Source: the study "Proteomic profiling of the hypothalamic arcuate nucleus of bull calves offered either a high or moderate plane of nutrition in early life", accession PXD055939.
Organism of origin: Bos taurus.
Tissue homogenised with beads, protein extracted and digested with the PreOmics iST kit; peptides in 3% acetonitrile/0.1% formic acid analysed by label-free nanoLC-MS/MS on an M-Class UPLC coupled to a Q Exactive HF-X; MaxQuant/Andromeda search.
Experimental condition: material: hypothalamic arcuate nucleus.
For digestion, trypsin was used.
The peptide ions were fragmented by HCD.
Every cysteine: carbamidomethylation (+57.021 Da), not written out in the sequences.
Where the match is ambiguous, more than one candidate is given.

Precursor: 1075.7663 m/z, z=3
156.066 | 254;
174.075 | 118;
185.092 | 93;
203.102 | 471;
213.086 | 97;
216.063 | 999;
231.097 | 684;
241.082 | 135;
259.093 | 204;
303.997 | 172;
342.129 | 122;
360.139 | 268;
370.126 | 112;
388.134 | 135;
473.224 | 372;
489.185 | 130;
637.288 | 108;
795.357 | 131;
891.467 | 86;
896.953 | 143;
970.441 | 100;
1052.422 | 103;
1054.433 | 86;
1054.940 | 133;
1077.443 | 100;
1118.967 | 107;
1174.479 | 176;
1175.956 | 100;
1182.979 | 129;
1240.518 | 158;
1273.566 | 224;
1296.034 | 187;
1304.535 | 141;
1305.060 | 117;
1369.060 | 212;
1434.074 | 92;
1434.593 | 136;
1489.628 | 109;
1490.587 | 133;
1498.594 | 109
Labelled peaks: 473.224 y4 | 1077.443 y9 | 1273.566 y11 | 637.288 y11++ | 795.357 y14++ | 1054.433 y18++ | 1118.967 y19++ | 1182.979 y20++ | 1240.518 y21++ | 1304.535 y22++ | 1369.060 y23++ | 231.097 b2 | 360.139 b3 | 489.185 b4 | 1174.479 y20-NH3++ | 1296.034 y22-NH3++ | 213.086 b2-H2O | 342.129 b3-H2O | 203.102 a2 | 241.082 int(EE-H2O) | 259.093 int(EE) | 370.126 int(EEE-H2O) | 388.134 int(EEE) | 1054.940 y18++ iso1
Proposed peptide: TEEEEQDQEEEEMTNTPVHSQHDPEDL
Reliability: very likely
Could also be: none found
Elemental formula: C129H193N35O60S
Share of listed intensity explained: 62%
Bond coverage: 12 of 26
Neutral mass: 3224.277 Da
Order not shown by the fragments: T1-E2, E10-M13, T14-T16, P17-V18, H19-D23, P24-L27